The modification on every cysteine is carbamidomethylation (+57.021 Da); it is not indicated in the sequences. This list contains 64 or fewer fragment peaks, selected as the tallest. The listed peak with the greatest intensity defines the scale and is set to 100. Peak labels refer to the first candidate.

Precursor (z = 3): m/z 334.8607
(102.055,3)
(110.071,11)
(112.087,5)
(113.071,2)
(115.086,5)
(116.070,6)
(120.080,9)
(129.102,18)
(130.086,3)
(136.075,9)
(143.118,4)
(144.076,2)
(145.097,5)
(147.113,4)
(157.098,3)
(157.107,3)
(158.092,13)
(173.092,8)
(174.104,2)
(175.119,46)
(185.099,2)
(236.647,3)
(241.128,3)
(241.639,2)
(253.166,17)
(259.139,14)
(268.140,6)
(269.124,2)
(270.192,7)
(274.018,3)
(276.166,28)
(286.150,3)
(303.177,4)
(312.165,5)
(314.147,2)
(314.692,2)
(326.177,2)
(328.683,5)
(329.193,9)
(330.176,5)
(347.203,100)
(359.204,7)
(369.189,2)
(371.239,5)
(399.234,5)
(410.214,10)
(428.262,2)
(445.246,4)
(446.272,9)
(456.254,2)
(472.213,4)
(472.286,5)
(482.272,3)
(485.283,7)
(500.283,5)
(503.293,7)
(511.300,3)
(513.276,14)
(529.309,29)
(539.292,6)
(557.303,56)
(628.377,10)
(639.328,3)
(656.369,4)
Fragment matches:
175.119  y1 +R
276.166  y2 +T
347.203  y3 +A
174.104  y3^2
446.272  y4 +V
503.293  y5 +G
445.246  y8^2 +RET
270.192  b2 +IR
399.234  b3 +E
500.283  b4 +T
557.303  b5 +G
656.369  b6 +V
157.107  y1-18
158.092  y1-17
259.139  y2-17
329.193  y3-18
330.176  y3-17
428.262  y4-18
485.283  y5-18
253.166  b2-17
482.272  b4-18
241.639  b4-18^2
539.292  b5-18
371.239  a3
472.286  a4
529.309  a5
628.377  a6
129.102  int(GV-28)
145.097  int(AT-28)
157.098  int(GV)
173.092  int(AT)
268.140  int(RE-18)
286.150  int(RE)
102.055  immonium E
112.087  immonium R-17
Proposed sequence: IRETGVATR (99%)
Mods: none | Molecular formula: C41H75N15O14 | Calculated monoisotopic mass: 1001.5618 Da | Explained intensity: 77%

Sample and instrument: enzyme=trypsin. Spectra were acquired by HCD fragmentation; the instrument was LTQ Orbitrap Velos.